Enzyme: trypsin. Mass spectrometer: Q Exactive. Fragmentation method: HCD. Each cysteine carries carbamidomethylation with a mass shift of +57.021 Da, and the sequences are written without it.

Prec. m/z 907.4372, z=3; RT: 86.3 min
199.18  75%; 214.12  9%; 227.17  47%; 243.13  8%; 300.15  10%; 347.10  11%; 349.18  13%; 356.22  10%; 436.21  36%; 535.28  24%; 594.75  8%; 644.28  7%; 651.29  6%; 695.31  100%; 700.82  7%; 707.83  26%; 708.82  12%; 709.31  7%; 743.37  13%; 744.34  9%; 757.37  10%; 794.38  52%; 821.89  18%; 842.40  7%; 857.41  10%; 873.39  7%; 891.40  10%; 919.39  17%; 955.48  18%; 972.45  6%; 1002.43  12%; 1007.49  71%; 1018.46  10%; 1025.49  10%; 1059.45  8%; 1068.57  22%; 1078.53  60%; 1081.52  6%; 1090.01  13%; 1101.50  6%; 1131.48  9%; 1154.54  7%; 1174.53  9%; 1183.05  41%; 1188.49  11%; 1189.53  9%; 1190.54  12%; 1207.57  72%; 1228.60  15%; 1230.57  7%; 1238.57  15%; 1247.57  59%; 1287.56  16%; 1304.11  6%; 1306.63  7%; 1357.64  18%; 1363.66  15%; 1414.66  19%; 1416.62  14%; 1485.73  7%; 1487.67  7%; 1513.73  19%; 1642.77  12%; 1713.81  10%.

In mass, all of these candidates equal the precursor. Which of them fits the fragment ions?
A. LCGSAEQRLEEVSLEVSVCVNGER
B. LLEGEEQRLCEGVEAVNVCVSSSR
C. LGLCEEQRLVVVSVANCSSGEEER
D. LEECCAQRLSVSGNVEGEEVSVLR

B
Matched b and y ions: 1 for A, 30 for B, 1 for C and 3 for D.

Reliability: 0.99
Assignments:
349.18 y3
436.21 y4
535.28 y5
695.31 y6
794.38 y7
1007.49 y9
1078.53 y10
1207.57 y11
1306.63 y12
1363.66 y13
1025.49 y18++
1090.01 y19++
1154.54 y20++
1183.05 y21++
1247.57 y22++
1304.11 y23++
227.17 b2
356.22 b3
955.48 b8
1068.57 b9
1228.60 b10
1357.64 b11
1414.66 b12
707.83 b12++
1513.73 b13
757.37 b13++
1642.77 b14
821.89 b14++
1713.81 b15
857.41 b15++
891.40 y8-NH3
1190.54 y11-NH3
1174.53 y21-NH3++
1238.57 y22-H2O++
199.18 a2
1485.73 a13
214.12 internal VN
243.13 internal LE
300.15 internal LEG
347.10 internal CEG